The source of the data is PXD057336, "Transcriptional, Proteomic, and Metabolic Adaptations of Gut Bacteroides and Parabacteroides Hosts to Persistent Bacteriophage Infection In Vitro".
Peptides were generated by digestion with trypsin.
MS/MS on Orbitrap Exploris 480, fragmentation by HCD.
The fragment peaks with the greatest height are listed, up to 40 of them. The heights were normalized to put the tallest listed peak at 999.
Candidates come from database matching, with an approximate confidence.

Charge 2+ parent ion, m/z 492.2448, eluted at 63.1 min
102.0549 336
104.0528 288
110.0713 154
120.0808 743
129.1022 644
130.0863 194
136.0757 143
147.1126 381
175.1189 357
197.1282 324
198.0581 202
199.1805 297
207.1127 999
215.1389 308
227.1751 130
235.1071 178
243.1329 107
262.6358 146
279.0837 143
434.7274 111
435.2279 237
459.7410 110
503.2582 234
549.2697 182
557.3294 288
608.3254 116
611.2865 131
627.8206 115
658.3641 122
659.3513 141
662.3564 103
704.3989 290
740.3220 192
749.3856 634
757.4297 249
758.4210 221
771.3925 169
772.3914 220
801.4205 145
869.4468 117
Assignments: y1 at 147.1126, y4 at 549.2697, y5 at 662.3564, y6 at 749.3856, b2 at 235.1071, b4 at 435.2279, y1-H2O at 129.1022, y1-NH3 at 130.0863, a2 at 207.1127, immonium E at 102.0549, immonium F at 120.0808
Sequences that fit:
- SFSIEC[+57.0215]LK (prob. 0.99)
Mods: carbamidomethylation on C6
Elemental formula: C43H70N10O14S
Monoisotopic mass: 982.4794 Da
Precursor mass error: -4.4 ppm
Cleavages seen: 4 of 7
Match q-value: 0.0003
From protein: Polysaccharide pyruvyl transferase family protein (DWX27_06860, A0AAQ0RSL0)
Organism: Bacteroides intestinalis
Neutral mass: 982.475 Da